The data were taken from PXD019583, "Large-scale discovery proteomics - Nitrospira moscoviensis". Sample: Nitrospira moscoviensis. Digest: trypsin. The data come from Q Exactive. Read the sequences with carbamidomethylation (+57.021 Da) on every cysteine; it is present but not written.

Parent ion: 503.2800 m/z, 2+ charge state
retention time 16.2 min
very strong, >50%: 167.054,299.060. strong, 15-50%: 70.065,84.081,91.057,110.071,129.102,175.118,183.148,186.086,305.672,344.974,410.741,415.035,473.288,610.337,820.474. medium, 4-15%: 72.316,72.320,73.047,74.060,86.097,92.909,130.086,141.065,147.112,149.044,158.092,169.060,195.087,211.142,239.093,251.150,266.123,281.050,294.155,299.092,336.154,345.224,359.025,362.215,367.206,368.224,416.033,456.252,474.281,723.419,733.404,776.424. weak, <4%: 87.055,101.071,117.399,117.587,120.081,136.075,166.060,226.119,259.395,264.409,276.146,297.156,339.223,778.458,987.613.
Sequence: ANPLHQGLR
P(correct): 99%
Modified residues: none
Calculated monoisotopic mass: 1004.5516 Da
Mass error: -6.1 ppm
Intensity explained: 39%
Cleavages seen: 5 of 8
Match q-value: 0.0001
Source protein: Putative Glutathione transferase FosA (NITMOv2_4525, A0A0K2GJ72)
Location: 2-10
Peak annotations: imm. H 110.071, imm. P 70.065, y5 610.337, y5^2+ 305.672, b2 186.086, y7 820.474, y7^2+ 410.741, y1 175.118, y6 723.419, imm. L/I 86.097, b2-NH3 169.060, y3 345.224, y6^2+ 362.215, a2 158.092, y4-NH3 456.252, imm. Q 101.071, y5-NH3^2+ 297.156, imm. N 87.055